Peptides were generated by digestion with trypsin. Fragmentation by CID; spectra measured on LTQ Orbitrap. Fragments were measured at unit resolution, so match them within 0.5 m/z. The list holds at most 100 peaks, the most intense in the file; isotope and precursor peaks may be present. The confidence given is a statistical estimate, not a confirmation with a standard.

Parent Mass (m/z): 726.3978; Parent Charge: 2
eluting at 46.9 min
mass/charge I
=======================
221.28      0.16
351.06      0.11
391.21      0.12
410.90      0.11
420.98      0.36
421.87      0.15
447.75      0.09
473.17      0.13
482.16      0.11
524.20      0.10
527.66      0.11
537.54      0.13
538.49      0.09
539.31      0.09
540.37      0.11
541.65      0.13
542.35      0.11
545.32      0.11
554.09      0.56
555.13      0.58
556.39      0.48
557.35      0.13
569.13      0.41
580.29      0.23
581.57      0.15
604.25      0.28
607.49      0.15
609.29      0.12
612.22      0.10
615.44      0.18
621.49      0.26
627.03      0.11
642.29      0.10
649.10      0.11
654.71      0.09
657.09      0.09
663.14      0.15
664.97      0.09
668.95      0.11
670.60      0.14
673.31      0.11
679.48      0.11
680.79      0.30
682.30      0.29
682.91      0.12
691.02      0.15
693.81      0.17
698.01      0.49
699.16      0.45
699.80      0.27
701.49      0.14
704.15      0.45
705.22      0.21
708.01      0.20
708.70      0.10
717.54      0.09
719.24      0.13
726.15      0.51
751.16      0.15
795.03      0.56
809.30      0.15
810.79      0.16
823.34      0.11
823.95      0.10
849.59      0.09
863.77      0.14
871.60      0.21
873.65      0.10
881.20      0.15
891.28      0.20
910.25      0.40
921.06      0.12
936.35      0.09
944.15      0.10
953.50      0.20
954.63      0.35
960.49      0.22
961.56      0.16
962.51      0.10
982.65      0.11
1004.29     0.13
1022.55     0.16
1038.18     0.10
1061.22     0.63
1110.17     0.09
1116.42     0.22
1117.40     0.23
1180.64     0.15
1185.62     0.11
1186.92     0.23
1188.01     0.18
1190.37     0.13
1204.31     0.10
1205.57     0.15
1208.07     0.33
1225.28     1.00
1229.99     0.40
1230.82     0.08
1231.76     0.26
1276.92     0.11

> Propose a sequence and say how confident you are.
LIDSLDAYLGFPK [95%]

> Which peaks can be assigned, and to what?
410.90 b4-18, 657.09 b6, 795.03 y7, 891.28 b8, 910.25 y8, 1004.29 b9, 1061.22 b10, 1110.17 y10, 1190.37 b11-18, 1225.28 y11